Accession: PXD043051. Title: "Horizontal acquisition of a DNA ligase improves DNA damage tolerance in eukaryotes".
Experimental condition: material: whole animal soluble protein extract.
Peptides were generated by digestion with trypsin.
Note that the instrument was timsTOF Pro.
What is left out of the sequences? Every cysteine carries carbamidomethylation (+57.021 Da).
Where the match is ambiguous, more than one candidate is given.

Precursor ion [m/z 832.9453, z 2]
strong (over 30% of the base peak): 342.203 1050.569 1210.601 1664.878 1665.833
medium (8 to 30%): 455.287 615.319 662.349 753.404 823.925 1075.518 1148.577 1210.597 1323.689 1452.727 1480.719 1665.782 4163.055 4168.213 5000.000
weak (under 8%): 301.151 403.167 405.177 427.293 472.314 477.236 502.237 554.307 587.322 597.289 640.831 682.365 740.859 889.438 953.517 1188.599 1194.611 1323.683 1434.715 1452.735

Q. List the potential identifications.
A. VIEICPSLAQEHLR
Confidence: very strong

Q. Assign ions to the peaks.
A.
y4	554.307
y5	682.365
y6	753.404
y8	953.517
y9	1050.569
y10	1210.601
y11	1323.683
y11²⁺	662.349
y12	1452.727
b3	342.203
b4	455.287
b5	615.319
y10-NH3²⁺	597.289
y12-H2O	1434.715
a4	427.293
a5	587.322
precursor	1664.878
internal EIC	403.167

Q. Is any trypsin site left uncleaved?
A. Missed cleavages: none.

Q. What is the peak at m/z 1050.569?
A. The m/z 1050.569 peak is y9, meaning the last 9 residues (PSLAQEHLR), charge 1+.

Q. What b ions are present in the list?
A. b3, b4 and b5.

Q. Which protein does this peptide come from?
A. 5-formyltetrahydrofolate cyclo-ligase (EDS130_LOCUS6903, A0A813VUP9, Adineta ricciae), residues 299 to 312 (not unique: other genes encoding it, 5).